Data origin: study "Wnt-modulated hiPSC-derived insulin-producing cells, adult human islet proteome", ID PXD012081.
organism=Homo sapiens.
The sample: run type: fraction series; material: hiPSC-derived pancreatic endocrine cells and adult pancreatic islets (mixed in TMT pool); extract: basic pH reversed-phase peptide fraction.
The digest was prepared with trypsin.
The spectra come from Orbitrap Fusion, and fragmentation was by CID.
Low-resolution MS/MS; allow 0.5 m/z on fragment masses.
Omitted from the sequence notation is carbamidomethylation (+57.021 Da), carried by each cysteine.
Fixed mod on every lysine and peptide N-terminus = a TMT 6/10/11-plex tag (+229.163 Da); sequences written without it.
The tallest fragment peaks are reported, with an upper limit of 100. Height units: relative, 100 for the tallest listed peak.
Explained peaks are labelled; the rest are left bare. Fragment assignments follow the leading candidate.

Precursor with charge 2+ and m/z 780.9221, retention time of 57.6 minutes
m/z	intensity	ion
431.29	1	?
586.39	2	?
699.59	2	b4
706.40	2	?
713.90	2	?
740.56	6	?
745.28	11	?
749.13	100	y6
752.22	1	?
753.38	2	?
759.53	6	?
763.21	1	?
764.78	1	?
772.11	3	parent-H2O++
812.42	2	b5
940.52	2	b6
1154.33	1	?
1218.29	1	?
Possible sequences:
* INELIQGNM[+15.9949]QR, 0.99
Molecular formula: C62[13C]4H114N19[15N]O21S
Precursor error: +0.2 ppm
Backbone bonds with an ion: 3 of 10
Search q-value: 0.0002
From protein: Histone deacetylase complex subunit SAP130 (SAP130, Q9H0E3)
Residues: 991-1001
Precursor neutral mass: 1559.830 Da